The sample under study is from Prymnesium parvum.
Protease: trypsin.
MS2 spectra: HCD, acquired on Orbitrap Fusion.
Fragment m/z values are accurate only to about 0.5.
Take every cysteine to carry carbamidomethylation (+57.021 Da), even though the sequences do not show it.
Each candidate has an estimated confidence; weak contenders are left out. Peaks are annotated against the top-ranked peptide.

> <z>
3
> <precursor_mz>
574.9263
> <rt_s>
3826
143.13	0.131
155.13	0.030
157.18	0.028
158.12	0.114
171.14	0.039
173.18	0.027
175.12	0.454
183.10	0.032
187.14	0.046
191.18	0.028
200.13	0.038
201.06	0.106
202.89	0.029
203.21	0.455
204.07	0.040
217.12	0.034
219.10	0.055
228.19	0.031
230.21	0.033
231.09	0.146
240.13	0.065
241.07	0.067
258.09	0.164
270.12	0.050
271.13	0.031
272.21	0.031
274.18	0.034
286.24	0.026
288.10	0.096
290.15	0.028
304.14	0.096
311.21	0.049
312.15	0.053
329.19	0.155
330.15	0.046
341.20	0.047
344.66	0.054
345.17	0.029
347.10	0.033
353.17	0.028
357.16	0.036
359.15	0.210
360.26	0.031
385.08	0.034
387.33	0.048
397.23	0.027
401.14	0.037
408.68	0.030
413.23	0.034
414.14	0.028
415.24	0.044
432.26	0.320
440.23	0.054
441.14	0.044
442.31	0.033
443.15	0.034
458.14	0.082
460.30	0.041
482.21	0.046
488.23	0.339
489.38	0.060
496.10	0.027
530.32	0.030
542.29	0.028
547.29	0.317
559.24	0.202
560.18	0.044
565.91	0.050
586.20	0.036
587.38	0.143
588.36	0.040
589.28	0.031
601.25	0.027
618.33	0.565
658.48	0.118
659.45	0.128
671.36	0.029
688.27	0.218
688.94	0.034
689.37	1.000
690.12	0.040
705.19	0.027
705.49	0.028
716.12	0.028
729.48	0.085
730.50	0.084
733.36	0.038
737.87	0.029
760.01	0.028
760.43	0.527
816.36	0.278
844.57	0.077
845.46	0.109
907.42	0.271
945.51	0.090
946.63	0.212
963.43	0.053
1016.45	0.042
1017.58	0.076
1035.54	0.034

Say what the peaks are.
ion	m/z
y1 +R	175.12
y2 +E	304.14
y3 +Q	432.26
y4 +D	547.29
y5 +A	618.33
y6 +A	689.37
y7 +A	760.43
y8 +F	907.42
y9 +Q	1035.54
b2 +MV	231.09
b3 +Q	359.15
b4 +E	488.23
b5 +A	559.24
b6 +E	688.27
b7 +Q	816.36
b8 +F	963.43
y1-NH3	158.12
y3-NH3	415.24
y5-NH3	601.25
b3-H2O	341.20
b8-H2O	945.51
a2	203.21
b3+i	360.26
b4+i	489.38
b5+i	560.18

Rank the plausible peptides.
{"MVQEAEQFAAADQER": "99%"}

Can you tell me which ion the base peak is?
The ion observed at m/z 689.37 is y6. It represents the last 6 residues (AADQER), charge 1+.

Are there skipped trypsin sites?
The peptide contains none.

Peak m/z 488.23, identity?
The ion at m/z 488.23 is b4, corresponding to the first 4 residues (MVQE), charge 1+.